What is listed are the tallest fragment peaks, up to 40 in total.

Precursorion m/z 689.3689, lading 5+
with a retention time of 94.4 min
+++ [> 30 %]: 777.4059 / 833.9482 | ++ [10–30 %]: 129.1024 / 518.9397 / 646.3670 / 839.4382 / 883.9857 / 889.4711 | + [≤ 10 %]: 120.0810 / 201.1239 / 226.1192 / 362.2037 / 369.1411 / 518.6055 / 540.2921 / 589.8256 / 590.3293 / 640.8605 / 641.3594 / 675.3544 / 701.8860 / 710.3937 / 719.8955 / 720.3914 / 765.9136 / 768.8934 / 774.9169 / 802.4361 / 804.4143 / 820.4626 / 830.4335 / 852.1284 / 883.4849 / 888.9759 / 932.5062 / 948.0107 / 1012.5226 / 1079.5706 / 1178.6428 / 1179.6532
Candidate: DKQAPRRVITDTGDIVEEQLVFKAEEISQK, very likely
PTMs: none
Elemental formula: C149H248N42O51
Calculated mass: 3441.8104 Da
Precursor mass error: -0.7 ppm
Share of listed intensity explained: 96%
Bonds covered: 13 of 29
Protein match: Zinc finger protein 184-like isoform X1 (LOC113505628, A0A7E5WUK3)
Position in protein: 264-293
Fragment ions:
120.0810 → imm(F)
129.1024 → y(1)-H2O
201.1239 → int. IS
226.1192 → b(2)-H2O
362.2037 → y(3)
518.6055 → b(14)^3+
518.9397 → b(14)^3+ M+1
540.2921 → y(9)^2+
589.8256 → y(10)^2+
590.3293 → y(10)^2+ M+1
640.8605 → b(11)^2+
641.3594 → b(11)^2+ M+1
646.3670 → y(11)^2+
675.3544 → b(18)^3+
701.8860 → y(12)-NH3^2+
710.3937 → y(12)^2+
719.8955 → b(13)^2+
720.3914 → b(13)^2+ M+1
765.9136 → y(13)-H2O^2+
768.8934 → b(14)-NH3^2+
774.9169 → y(13)^2+
777.4059 → b(14)^2+
804.4143 → y(7)
830.4335 → y(14)-H2O^2+
833.9482 → b(15)^2+
839.4382 → y(14)^2+
883.4849 → b(16)^2+
883.9857 → b(16)^2+ M+1
888.9759 → y(15)^2+
889.4711 → y(15)^2+ M+1
932.5062 → y(8)
948.0107 → b(17)^2+
1012.5226 → b(18)^2+
1079.5706 → y(9)
1178.6428 → y(10)
1179.6532 → y(10) M+1

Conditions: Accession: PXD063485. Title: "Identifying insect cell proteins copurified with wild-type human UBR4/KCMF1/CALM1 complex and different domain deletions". Organism: Trichoplusia ni. Sample details: strain: High Five cells; material: purified recombinant human UBR4/KCMF1/CALM1 complex with copurified insect proteins; extract: HisTrap affinity and size-exclusion purification. Enzymatic digestion was performed using Asp-N. Measured on Orbitrap Exploris 480 (HCD).